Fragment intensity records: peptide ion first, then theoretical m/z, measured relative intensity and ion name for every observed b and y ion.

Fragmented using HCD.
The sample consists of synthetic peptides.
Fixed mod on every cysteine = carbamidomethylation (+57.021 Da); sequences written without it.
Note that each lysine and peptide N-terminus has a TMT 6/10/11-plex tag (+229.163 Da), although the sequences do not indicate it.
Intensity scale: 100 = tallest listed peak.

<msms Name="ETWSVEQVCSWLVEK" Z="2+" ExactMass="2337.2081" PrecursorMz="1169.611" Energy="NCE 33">
<mz>359.213 376.276 460.260 505.318 604.387 646.340 717.471 733.372 832.440 903.550 961.483 990.582 1089.541 1150.613 1188.610 1249.681 1348.641 1377.740 1435.672 1506.782 1621.752</mz>
<y>59.0 100.0 50.0 85.0 55.0 38.0 36.0 55.0 61.0 22.0 56.0 28.0 54.0 56.0 34.0 18.0 10.0 17.0 10.0 18.0 10.0</y>
<ann>"b1" "y1" "b2" "y2" "y3" "b3" "y4" "b4" "b5" "y5" "b6" "y6" "b7" "y7" "b8" "y8" "b9" "y9" "b10" "y10" "b11"</ann>
</msms>

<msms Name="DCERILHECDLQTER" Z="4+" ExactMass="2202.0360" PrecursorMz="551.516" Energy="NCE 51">
<mz>175.119 304.162 345.197 395.689 405.209 452.231 505.228 508.773 533.268 577.303 634.270 646.352 779.353 903.456</mz>
<y>46.0 10.0 22.0 100.0 22.0 30.0 14.0 33.0 15.0 20.0 31.0 20.0 5.0 8.0</y>
<ann>"y1" "y2" "b1" "b4^2+" "y3" "b5^2+" "b2" "b6^2+" "y4" "b7^2+" "b3" "y5" "b10^2+" "b5"</ann>
</msms>

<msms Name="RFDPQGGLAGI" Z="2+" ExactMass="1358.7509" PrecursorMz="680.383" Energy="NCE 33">
<mz>132.102 189.123 260.160 386.271 437.243 465.753 487.287 494.264 533.340 550.806 586.325 614.835 615.346 648.367 712.399 873.478 930.500 987.521 1100.605 1171.642 1228.664</mz>
<y>6.0 9.0 6.0 4.0 4.0 3.0 2.0 21.0 1.0 39.0 41.0 26.0 20.0 100.0 29.0 3.0 2.0 5.0 5.0 3.0 2.0</y>
<ann>"y1" "y2" "y3" "b1" "b5^2+" "b6^2+" "y6" "b7^2+" "b2" "b8^2+" "b9^2+" "b10^2+" "y7" "b3" "y8" "b5" "b6" "b7" "b8" "b9" "b10"</ann>
</msms>

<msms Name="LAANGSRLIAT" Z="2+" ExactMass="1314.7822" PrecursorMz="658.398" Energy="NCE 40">
<mz>120.066 343.254 414.291 450.267 485.328 506.809 563.351 598.869 599.371 656.393 717.425 743.425 831.468 902.505 973.543</mz>
<y>19.0 100.0 76.0 88.0 57.0 26.0 36.0 30.0 57.0 36.0 12.0 32.0 15.0 26.0 66.0</y>
<ann>"y1" "b1" "b2" "b7^2+" "b3" "b8^2+" "b9^2+" "b10^2+" "b4" "b5" "y7" "b6" "y8" "y9" "y10"</ann>
</msms>

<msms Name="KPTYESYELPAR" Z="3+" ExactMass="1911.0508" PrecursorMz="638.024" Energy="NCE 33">
<mz>175.119 294.218 343.209 393.268 456.293 474.800 539.321 582.837 585.336 587.428 663.322 664.369 728.890 748.399 785.432 833.958 835.431 869.477 964.473 1127.537 1228.584 1325.637 1456.772</mz>
<y>30.0 32.0 12.0 9.0 31.0 9.0 31.0 24.0 8.0 19.0 6.0 24.0 100.0 8.0 37.0 2.0 24.0 8.0 12.0 9.0 4.0 43.0 2.0</y>
<ann>"y1" "b1^2+" "y3" "b3^2+" "y4" "b4^2+" "b5^2+" "b6^2+" "y5" "b1" "y11^2+" "b7^2+" "b8^2+" "y6" "b9^2+" "b10^2+" "y7" "b11^2+" "y8" "y9" "y10" "y11" "b8"</ann>
</msms>

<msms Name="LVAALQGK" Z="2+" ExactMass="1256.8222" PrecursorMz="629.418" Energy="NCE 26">
<mz>343.254 376.276 433.297 442.323 513.360 561.356 584.397 674.440 697.481 745.477 816.514 825.540 882.561 915.582</mz>
<y>100.0 19.0 65.0 93.0 62.0 78.0 65.0 58.0 61.0 61.0 99.0 44.0 9.0 100.0</y>
<ann>"b1" "y1" "y2" "b2" "b3" "y3" "b4" "y4" "b5" "y5" "y6" "b6" "b7" "y7"</ann>
</msms>

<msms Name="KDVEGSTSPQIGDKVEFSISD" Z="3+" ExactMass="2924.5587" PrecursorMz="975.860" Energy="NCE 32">
<mz>134.045 221.077 294.218 334.161 351.731 401.265 421.193 465.787 494.297 537.813 568.261 587.428 588.337 631.853 697.304 702.455 744.409 800.951 829.462 832.441 886.975 930.566 987.588 1065.604 1074.620 1115.138 1153.630 1175.667 1179.660 1253.194 1262.699 1268.657 1296.710 1325.679 1438.763 1487.811 1663.874</mz>
<y>3.0 33.0 3.0 6.0 52.0 9.0 4.0 30.0 15.0 25.0 3.0 9.0 50.0 100.0 1.0 16.0 92.0 24.0 5.0 10.0 16.0 11.0 7.0 9.0 10.0 9.0 12.0 12.0 13.0 5.0 23.0 4.0 7.0 22.0 7.0 3.0 6.0</y>
<ann>"y1" "y2" "b1^2+" "y3" "b2^2+" "b3^2+" "y4" "b4^2+" "b5^2+" "b6^2+" "y5" "b1" "b7^2+" "b8^2+" "y6" "b2" "b10^2+" "b11^2+" "b12^2+" "y13^2+" "b13^2+" "b4" "b5" "b14^2+" "b6" "b15^2+" "y8" "b7" "b16^2+" "b17^2+" "b8" "y9" "b18^2+" "y10" "y11" "b10" "y13"</ann>
</msms>

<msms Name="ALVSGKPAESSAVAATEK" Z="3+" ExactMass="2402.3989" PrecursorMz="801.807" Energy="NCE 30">
<mz>301.207 376.276 414.291 505.318 507.839 513.360 556.366 591.884 600.392 606.366 656.405 657.413 677.403 699.922 743.438 748.440 778.956 828.490 847.509 864.009 874.004 899.527 902.514 918.546 946.030 950.051 995.565 1005.578 1052.107 1092.610 1221.652 1292.690 1311.804 1389.742 1556.905 1655.973 1727.010</mz>
<y>62.0 59.0 62.0 30.0 82.0 46.0 5.0 26.0 22.0 50.0 51.0 15.0 65.0 30.0 53.0 100.0 100.0 72.0 45.0 55.0 5.0 34.0 20.0 28.0 44.0 12.0 38.0 31.0 32.0 44.0 15.0 8.0 4.0 78.0 5.0 6.0 4.0</y>
<ann>"b1" "y1" "b2" "y2" "b6^2+" "b3" "b7^2+" "b8^2+" "b4" "y3" "b9^2+" "b5" "y4" "b10^2+" "b11^2+" "y5" "b12^2+" "b13^2+" "y6" "b14^2+" "y13^2+" "b15^2+" "y14^2+" "y7" "y15^2+" "b16^2+" "y16^2+" "y8" "y17^2+" "y9" "y10" "y11" "b9" "y12" "b12" "b13" "b14"</ann>
</msms>

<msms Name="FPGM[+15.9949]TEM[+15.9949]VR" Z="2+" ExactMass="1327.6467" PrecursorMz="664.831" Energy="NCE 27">
<mz>175.119 274.187 377.239 421.223 474.291 476.715 531.313 550.265 678.348 779.396 855.370 908.439 952.423 1055.474 1154.542</mz>
<y>15.0 3.0 100.0 7.0 1.0 6.0 1.0 5.0 3.0 2.0 1.0 4.0 20.0 1.0 1.0</y>
<ann>"y1" "y2" "b1" "y3" "b2" "y8^2+" "b3" "y4" "b4" "b5" "y7" "b6" "y8" "b7" "b8"</ann>
</msms>

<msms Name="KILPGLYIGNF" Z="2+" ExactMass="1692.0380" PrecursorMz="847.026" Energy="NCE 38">
<mz>166.086 280.129 337.151 450.235 484.339 540.881 587.428 622.413 678.955 700.512 707.465 764.487 813.596 880.456 967.670 1080.755 1243.818 1356.902</mz>
<y>5.0 6.0 2.0 1.0 60.0 100.0 25.0 73.0 8.0 23.0 6.0 2.0 35.0 1.0 10.0 18.0 10.0 1.0</y>
<ann>"y1" "y2" "y3" "y4" "b5^2+" "b6^2+" "b1" "b7^2+" "b8^2+" "b2" "b9^2+" "b10^2+" "b3" "y8" "b5" "b6" "b7" "b8"</ann>
</msms>

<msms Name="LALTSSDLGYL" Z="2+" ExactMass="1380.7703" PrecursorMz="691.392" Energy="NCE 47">
<mz>132.102 295.165 343.254 414.291 527.375 628.423 715.455 802.487 917.514 1030.598 1087.620</mz>
<y>5.0 7.0 52.0 100.0 65.0 25.0 10.0 4.0 46.0 2.0 3.0</y>
<ann>"y1" "y2" "b1" "b2" "b3" "b4" "b5" "b6" "b7" "b8" "b9"</ann>
</msms>

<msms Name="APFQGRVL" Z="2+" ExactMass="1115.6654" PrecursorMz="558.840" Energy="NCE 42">
<mz>132.102 231.170 301.207 387.271 398.260 408.740 443.758 493.293 545.328 572.352 673.387 719.420 730.409 816.473</mz>
<y>5.0 17.0 100.0 5.0 15.0 2.0 36.0 2.0 48.0 10.0 18.0 10.0 12.0 66.0</y>
<ann>"y1" "y2" "b1" "y3" "b2" "y7^2+" "b6^2+" "b7^2+" "b3" "y5" "b4" "y6" "b5" "y7"</ann>
</msms>